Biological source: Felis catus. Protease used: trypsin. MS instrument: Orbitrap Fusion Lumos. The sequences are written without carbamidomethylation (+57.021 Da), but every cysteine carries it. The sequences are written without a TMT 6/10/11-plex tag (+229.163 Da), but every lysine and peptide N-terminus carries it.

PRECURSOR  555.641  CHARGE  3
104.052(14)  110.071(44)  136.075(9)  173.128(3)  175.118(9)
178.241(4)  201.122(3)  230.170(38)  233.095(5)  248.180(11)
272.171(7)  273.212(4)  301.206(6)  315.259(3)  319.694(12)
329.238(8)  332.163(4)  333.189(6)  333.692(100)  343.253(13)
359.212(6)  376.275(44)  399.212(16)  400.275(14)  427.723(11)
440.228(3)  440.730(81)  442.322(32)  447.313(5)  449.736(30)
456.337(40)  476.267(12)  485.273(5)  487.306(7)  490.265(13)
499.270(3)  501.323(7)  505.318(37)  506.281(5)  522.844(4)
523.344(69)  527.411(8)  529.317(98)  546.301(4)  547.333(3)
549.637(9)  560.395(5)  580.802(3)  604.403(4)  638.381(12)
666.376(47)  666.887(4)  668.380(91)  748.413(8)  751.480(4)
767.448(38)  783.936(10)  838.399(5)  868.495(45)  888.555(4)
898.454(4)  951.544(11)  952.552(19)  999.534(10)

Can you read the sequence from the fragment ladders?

Neutral mass 1663.901 Da (precursor m/z 555.641, 3+).

y series, read from the C-terminus, starting from water plus a proton (19.018):
y1 376.275: +357.257 = K(+229.16)
y2 505.318: +129.043 = E
y3 668.380: +163.062 = Y
y4 767.448: +99.068 = V
y5 868.495: +101.047 = T
y6 999.534: +131.039 = M
Subtract the last y ion from the whole peptide (MH+): 665.37 = an unread stretch

b ladder from the N-terminus, baseline proton = 1.007:
b1 301.206: +300.199 = A with the terminal +229.16
b2 400.275: +99.069 = V
b3 529.317: +129.042 = E
b4 666.376: +137.059 = H

Peptide match AVEHMTVYEK; calc. mass 1663.901 Da.

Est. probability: 99%
Peak labels: {"333.692": "b4++", "529.317": "b3", "668.380": "y3", "440.730": "b6-H2O++", "666.376": "b4", "868.495": "y5", "110.071": "imm H", "376.275": "y1", "230.170": "cleaved tag", "767.448": "y4", "505.318": "y2", "449.736": "b6++", "399.212": "b5++", "104.052": "imm M", "400.275": "b2", "490.265": "b7-H2O++", "638.381": "a4", "999.534": "y6", "549.637": "precursor-H2O+++", "136.075": "imm Y", "501.323": "a3", "487.306": "y2-H2O", "301.206": "b1", "233.095": "int MT", "273.212": "a1", "332.163": "int MTV", "173.128": "int TV-CO", "580.802": "b8++", "499.270": "b7++", "201.122": "int TV"}